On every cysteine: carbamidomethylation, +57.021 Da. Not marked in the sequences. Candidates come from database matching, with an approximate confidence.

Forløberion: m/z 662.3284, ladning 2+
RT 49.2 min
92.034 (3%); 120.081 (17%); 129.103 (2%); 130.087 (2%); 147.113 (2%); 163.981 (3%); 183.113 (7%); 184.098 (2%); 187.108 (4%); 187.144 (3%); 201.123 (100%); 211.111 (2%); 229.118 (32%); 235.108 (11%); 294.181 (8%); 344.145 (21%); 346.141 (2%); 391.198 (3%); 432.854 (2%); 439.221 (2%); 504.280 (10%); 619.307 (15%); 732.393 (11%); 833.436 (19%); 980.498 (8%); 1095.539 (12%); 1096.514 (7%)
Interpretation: DLDFTIDLD(-h2o)FK [90%]
Modified residues: dehydration on D9 | Mass error: +2.1 ppm | Bond coverage: 9 of 10 | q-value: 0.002 | Protein match: Protein arginine N-methyltransferase 1 (PRMT1, Q99873) | Residues: 346-356 | Measured neutral mass: 1322.642 Da | Residues whose order the peaks leave open: D1-L2
Ion assignments:
mz,ion
120.081,Imm-F
129.103,y1-H2O
130.087,y1-NH3
147.113,y1
201.123,a2
211.111,b2-H2O
229.118,b2
294.181,y2
344.145,b3
391.198,y3
439.221,internal-IDLD(-h2o)
504.280,y4
619.307,y5
732.393,y6
833.436,y7
980.498,y8
1095.539,y9

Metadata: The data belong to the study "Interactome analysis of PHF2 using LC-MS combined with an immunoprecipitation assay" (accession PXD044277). Material from Homo sapiens was analysed. Conditions of this sample: strain: HepG2; material: cells; genotype: overexpression of Flag/SBP-tagged PHF2; extract: anti-Flag affinity pull-down; treatment: bait: Flag/SBP-PHF2. Digestion of the proteins employed trypsin. For these measurements the instrument was Q Exactive and fragmentation was done by HCD.